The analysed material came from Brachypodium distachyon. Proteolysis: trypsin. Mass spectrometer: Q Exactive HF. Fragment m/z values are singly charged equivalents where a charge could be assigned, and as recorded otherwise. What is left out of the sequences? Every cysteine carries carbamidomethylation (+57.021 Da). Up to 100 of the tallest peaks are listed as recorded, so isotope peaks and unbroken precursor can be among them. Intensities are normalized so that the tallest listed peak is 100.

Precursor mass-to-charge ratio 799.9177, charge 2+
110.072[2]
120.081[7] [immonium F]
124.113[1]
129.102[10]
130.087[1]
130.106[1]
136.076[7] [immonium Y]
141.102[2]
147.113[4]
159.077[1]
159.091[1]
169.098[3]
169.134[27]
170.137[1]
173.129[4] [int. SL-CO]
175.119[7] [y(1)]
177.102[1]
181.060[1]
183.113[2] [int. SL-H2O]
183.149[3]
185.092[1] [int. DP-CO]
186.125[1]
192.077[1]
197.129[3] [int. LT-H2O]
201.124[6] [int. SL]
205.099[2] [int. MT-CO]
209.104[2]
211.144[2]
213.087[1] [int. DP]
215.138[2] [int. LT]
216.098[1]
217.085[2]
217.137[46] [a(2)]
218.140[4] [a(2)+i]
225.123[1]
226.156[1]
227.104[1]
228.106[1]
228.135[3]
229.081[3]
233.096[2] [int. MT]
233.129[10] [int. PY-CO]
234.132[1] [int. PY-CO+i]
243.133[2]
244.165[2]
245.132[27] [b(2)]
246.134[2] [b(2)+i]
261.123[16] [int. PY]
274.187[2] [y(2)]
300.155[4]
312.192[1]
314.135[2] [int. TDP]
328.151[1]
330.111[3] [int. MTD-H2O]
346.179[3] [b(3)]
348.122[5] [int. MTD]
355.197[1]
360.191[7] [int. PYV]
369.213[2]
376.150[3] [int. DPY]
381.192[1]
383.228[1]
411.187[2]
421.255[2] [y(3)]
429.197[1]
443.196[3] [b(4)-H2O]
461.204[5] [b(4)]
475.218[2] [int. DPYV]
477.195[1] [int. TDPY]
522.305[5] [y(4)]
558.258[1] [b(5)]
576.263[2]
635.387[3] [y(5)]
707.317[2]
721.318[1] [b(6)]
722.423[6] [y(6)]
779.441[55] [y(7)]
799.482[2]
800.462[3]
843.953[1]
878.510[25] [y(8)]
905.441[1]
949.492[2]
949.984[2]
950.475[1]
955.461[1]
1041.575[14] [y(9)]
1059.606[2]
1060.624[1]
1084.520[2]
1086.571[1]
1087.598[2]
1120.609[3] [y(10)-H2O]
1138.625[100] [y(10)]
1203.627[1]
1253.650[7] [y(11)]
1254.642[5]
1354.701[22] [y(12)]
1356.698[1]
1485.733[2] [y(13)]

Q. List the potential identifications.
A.
1) IMTDPYVGSLTFVR, 99%

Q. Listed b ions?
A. b2, b3, b4, b5 and b6.